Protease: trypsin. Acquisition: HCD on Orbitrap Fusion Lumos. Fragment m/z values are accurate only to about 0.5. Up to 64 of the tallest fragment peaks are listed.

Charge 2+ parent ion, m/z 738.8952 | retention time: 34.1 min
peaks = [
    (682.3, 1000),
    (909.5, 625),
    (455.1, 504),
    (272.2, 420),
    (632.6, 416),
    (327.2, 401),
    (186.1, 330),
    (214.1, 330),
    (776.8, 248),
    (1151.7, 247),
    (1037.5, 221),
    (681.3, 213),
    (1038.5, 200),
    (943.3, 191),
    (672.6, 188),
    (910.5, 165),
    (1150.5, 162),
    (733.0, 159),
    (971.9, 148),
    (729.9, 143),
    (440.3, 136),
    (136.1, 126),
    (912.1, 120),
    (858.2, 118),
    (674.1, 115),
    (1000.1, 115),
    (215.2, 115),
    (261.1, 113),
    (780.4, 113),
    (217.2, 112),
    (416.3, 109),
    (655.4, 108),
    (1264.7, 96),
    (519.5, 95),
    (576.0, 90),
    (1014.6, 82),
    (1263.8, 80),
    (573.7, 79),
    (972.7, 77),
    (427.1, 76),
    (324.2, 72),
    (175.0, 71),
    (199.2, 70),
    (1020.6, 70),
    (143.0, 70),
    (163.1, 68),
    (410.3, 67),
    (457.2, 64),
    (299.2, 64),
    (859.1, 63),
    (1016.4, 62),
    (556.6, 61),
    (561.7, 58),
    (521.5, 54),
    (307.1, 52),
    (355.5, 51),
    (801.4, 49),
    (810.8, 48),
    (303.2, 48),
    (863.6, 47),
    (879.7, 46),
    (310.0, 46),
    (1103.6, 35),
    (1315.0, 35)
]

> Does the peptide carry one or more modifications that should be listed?
No, none.

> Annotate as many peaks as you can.
y2 +RK at 303.2; y6 at 780.4; y7 +E at 909.5; y7^2 at 455.1; y8 +Q at 1037.5; y8^2 at 519.5; y9 +I at 1150.5; y9^2 at 576.0; y10 +L at 1263.8; y10^2 at 632.6; y11^2 +V at 682.3; b2 +NV at 214.1; b3 +L at 327.2; b4 +I at 440.3; y8-NH3 at 1020.6; b3-NH3 at 310.0; a2 at 186.1; a3 at 299.2; precursor-H2O^2 at 729.9; y7 13C at 910.5

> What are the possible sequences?
- NVLIQESENFRK (99%)